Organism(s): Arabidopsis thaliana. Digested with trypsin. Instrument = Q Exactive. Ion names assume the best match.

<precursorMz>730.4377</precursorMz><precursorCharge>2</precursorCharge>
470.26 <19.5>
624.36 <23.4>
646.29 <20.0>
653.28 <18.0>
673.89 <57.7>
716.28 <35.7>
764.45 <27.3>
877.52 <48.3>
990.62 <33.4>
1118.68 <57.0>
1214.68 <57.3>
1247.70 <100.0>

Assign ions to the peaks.
ion	m/z
y7	764.45
y8	877.52
y9	990.62
y10	1118.68
y11	1247.70
y11++	624.36
y12++	673.89
b4	470.26
b11	1214.68

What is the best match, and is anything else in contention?
IVEQLLSRGFAVK [99%]

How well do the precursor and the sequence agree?
With a calculated m/z of 730.4352, the error comes to +3.4 ppm.

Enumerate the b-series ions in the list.
b4 and b11.

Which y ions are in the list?
y7, y8, y9, y10, y11 and y12.